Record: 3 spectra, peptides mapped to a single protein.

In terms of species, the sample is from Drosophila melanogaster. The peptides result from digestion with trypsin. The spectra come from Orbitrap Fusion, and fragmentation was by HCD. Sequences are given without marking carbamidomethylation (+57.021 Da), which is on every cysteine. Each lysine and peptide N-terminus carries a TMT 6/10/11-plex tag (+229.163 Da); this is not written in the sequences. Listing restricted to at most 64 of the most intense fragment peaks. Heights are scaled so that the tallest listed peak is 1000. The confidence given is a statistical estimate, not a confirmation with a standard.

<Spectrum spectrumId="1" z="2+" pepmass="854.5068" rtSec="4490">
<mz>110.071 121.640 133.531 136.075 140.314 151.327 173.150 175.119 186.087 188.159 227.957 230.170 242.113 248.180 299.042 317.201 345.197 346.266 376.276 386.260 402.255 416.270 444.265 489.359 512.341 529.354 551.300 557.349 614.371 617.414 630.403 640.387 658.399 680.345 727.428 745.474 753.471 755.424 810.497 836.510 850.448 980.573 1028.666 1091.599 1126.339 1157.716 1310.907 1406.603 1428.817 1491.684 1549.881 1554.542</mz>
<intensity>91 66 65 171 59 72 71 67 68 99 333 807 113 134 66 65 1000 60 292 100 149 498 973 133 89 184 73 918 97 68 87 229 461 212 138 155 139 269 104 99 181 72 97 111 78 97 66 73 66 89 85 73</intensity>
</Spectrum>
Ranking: {"SFSELGLQQLK": 0.99}
Peak labels: 230.170 = whole tag | 376.276 = y1+ | 680.345 = b4+ | 850.448 = b6+ | 745.474 = y4+ | 489.359 = y2+ | 1091.599 = b8+ | 1157.716 = y8+ | 1028.666 = y7+ | 551.300 = b3+ | 617.414 = y3+ | 317.201 = b1+

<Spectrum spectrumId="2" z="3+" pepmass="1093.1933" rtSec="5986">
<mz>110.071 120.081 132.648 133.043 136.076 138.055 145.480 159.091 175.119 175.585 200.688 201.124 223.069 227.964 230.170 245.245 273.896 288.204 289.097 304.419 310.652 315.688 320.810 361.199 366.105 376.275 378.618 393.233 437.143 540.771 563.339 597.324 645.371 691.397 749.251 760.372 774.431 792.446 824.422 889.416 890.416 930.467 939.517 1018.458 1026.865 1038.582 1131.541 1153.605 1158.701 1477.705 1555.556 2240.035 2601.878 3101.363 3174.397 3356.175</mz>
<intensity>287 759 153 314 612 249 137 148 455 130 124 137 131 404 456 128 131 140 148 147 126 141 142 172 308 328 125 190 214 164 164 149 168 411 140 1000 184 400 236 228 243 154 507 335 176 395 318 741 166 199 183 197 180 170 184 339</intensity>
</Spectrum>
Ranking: {"YGLQTFVDYCQQTAELLEEPSTNWR": 0.99}
Peak labels: 760.372 = y6+ | 120.081 = imm F | 1153.605 = b8+ | 136.076 = imm Y | 939.517 = b6+ | 230.170 = whole tag | 175.119 = y1+ | 691.397 = b4+ | 792.446 = b5+ | 1038.582 = b7+ | 1018.458 = y8+ | 1131.541 = y9+ | 133.043 = imm C(cam) | 890.416 = y7+ M+1 | 889.416 = y7+ | 393.233 = b1+ | 774.431 = b5-H2O+ | 361.199 = y2+ | 563.339 = b3+ | 159.091 = imm W | 289.097 = int CQ

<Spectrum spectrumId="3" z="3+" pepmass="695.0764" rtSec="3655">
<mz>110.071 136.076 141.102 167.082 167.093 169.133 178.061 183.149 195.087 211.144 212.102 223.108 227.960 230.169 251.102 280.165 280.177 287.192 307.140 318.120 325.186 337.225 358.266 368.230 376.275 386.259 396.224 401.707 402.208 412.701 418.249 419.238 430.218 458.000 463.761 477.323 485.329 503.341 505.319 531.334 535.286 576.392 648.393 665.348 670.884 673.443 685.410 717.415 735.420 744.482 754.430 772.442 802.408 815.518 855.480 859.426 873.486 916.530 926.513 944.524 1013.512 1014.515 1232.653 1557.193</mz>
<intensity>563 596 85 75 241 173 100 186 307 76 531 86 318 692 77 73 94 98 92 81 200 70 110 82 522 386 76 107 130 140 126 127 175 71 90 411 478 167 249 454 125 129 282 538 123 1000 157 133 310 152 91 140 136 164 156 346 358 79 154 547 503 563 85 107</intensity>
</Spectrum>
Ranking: {"TSLPGSTAPNIAAPVTK": 0.99}
Peak labels: 673.443 = y4+ | 230.169 = whole tag | 944.524 = b8+ | 376.275 = y1+ | 531.334 = b3+ | 477.323 = y2+ | 873.486 = b7+ | 325.186 = int PNI | 503.341 = a3+ | 815.518 = y6+ | 685.410 = b5+ | 855.480 = b7-H2O+ | 926.513 = b8-H2O+ | 744.482 = y5+ | 772.442 = b6+ | 576.392 = y3+ | 418.249 = b2+ | 358.266 = y1-H2O+ | 754.430 = b6-H2O+ | 916.530 = a8+ | 396.224 = int APNI | 337.225 = y4++

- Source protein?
  Terminal uridylyltransferase Tailor (Tailor, Q9VI58).

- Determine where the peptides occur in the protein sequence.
  TSLPGSTAPNIAAPVTK (32-48), SFSELGLQQLK (435-445), YGLQTFVDYCQQTAELLEEPSTNWR (531-555).

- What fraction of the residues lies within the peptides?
  9% (53 of 560 residues).